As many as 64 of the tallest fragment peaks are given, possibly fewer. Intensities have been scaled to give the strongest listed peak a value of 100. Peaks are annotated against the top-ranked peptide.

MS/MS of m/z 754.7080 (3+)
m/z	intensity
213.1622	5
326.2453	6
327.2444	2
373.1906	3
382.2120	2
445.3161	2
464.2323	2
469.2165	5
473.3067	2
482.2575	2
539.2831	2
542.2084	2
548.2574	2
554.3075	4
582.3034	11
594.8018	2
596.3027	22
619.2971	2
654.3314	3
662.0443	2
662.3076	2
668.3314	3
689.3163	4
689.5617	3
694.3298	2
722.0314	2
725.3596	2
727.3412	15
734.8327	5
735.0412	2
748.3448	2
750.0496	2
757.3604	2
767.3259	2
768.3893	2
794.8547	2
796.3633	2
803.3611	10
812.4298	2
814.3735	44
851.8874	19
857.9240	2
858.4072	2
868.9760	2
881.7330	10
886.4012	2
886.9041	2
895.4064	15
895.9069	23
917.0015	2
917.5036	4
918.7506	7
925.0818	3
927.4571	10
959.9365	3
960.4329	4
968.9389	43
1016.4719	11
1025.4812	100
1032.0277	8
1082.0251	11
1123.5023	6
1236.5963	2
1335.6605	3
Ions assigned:
- 482.26: y4
- 539.28: y5 +G
- 596.30: y6 +G
- 727.34: y7 +M
- 814.37: y8 +S
- 927.46: y9 +I
- 464.23: y9^2
- 734.83: y14^2
- 803.36: y15^2 +H
- 851.89: y16^2 +P
- 895.41: y17^2 +S
- 968.94: y18^2 +F
- 1025.48: y19^2 +L
- 1082.03: y20^2 +I
- 213.16: b2 +VI
- 326.25: b3 +L
- 473.31: b4 +F
- 1236.60: b11
- 1335.66: b12 +V
- 668.33: b12^2
- 768.39: b14^2 +IS
- 796.36: y8-18
- 794.85: y15-17^2
- 886.40: y17-18^2
- 959.94: y18-18^2
- 960.43: y18-17^2
- 1016.47: y19-18^2
- 445.32: a4
- 469.22: FSPH internal
- 542.21: PDDDV internal
- 886.90: y17-18^2 iso1
- 895.91: y17^2 iso1
First choice: VILFSPHPDDDVISMGGTFSK
Confidence: 99%
Other candidates: none
Matched intensity: 78%
Bonds covered: 14 of 20
Measured neutral mass: 2261.102 Da

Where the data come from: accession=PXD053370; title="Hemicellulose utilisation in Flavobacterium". This sample is of Flavobacterium sp. F52 origin. The sample: strain: DSM2064 (UW101); material: whole cells; medium: minimal A medium with xyloglucan. Proteins were cut into peptides with trypsin. Recorded on Orbitrap Fusion.